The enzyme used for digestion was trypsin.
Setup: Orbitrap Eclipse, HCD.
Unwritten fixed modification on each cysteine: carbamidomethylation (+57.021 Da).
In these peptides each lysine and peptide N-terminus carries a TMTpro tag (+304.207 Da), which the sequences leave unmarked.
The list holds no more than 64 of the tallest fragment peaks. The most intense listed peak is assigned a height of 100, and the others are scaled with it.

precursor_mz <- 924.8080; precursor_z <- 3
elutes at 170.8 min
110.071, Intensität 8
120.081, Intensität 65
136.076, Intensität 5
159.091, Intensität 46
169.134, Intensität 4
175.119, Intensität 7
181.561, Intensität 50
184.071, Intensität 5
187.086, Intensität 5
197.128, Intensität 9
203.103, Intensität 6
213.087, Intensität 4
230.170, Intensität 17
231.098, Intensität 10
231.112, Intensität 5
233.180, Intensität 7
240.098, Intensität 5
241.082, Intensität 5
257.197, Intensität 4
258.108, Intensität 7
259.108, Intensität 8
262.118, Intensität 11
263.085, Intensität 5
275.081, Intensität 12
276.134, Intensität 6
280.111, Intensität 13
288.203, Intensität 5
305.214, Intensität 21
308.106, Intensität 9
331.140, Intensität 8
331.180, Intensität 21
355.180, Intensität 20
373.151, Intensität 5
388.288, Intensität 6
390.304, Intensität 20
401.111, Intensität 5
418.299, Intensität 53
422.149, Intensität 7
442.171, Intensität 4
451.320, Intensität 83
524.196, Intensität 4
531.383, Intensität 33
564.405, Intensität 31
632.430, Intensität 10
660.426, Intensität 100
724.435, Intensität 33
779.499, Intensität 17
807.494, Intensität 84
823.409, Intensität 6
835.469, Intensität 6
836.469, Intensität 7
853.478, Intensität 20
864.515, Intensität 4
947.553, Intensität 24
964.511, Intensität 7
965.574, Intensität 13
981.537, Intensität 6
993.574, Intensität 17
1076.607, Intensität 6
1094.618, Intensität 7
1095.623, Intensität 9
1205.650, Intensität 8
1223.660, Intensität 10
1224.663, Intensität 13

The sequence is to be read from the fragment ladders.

In neutral form, the 3+ precursor at m/z 924.8080 has a mass of 2771.402 Da.

y ions in order from the C-terminus, measured from water plus a proton (19.018):
y1 451.320: +432.302 = K(+304.21)
y2 564.405: +113.085 = L/I
y3 724.435: +160.030 = C(+57.02)
y4 853.478: +129.043 = E
y5 981.537: +128.059 = Q
Spacing between the final y ion and MH+: 1790.87 = an open gap

In the b series, reading runs from the N-terminus and begins at a proton (1.007):
b1 418.299: +417.292 = L/I with the terminal +304.21
b2 531.383: +113.084 = L/I
b3 660.426: +129.043 = E
b4 807.494: +147.068 = F
b5 993.574: +186.080 = W
b6 1094.618: +101.044 = T
b7 1223.660: +129.042 = E

The complement of y 981.537 lies 568.22 from b 1223.660: an open gap

Combined: LLEFWTE[568.22 Da]QECLK. These steps give only the mass of each gap. Leu and Ile weigh the same, so both are written L.

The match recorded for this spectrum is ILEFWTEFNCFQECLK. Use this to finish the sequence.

- FNC(cam)F: calculated 568.210, observed 568.22
Peptide mass: 2771.395 Da (calculated).

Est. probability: 99%
Peak labels: immonium F 120.081 | immonium W 159.091 | int. TE-28 203.103 | int. TE-18 213.087 | int. TE 231.098 | int. QE-18 240.098 | int. QE 258.108 | int. FN 262.118 | int. NC 275.081 | int. FQ 276.134 | int. CF-28 280.111 | cleaved tag 305.214 | int. CF 308.106 | a1 390.304 | b1 418.299 | int. FNC 422.149 | y1 451.320 | b2 531.383 | y2 564.405 | a3 632.430 | b3 660.426 | y3 724.435 | a4 779.499 | b4 807.494 | y4-18 835.469 | y4 853.478 | y5-17 964.511 | a5 965.574 | y5 981.537 | b5 993.574 | b6-18 1076.607 | b6 1094.618 | b6 isotope 1095.623 | b7-18 1205.650 | b7 1223.660 | b7 isotope 1224.663